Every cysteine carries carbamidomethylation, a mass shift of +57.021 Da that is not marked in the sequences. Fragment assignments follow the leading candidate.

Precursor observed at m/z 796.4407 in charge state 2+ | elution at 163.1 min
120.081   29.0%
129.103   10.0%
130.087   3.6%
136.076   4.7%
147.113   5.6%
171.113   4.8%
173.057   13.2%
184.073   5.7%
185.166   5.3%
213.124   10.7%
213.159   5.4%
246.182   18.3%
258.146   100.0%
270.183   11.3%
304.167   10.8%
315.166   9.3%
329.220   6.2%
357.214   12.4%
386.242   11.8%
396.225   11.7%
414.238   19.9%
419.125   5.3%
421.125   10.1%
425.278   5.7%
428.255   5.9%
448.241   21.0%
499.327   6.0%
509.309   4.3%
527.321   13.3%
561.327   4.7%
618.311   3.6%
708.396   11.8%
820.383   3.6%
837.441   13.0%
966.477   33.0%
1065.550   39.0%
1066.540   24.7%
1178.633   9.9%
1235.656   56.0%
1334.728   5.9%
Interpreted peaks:
y1: 147.113
y2: 246.182
y4: 448.241
y5: 561.327
y6: 708.396
y7: 837.441
y8: 966.477
y9: 1065.550
y10: 1178.633
y11: 1235.656
y12: 1334.728
b3: 258.146
b4: 357.214
b5: 414.238
b6: 527.321
y1-H2O: 129.103
y1-NH3: 130.087
b5-H2O: 396.225
b6-H2O: 509.309
a4: 329.220
a5: 386.242
a6: 499.327
int. GL: 171.113
int. LV-CO: 185.166
int. LV: 213.159
int. GLV: 270.183
Imm-F: 120.081
Proposed peptide: SGLVGLVEEFISDVK
Probability: 99%
Chemical formula: C72H118N16O24 | Calculated mass: 1590.8505 Da | Mass error: +10.3 ppm | Intensity explained: 81% | Backbone bonds with an ion: 11 of 14 | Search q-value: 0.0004 | Source protein: carbonyl reductase (NADPH) (NEMVEDRAFT_v1g238099, A7RGK5) | Position in protein: 166-180 | Taxon: Nematostella vectensis | Termini: one end was not made by the enzyme

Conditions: Organism(s): Nematostella vectensis. Conditions of this sample: material: whole polyps (3 females pooled); strain: North Carolina population; treatment: control (20 °C, normal conditions). enzyme=trypsin. Acquisition: HCD on Q Exactive.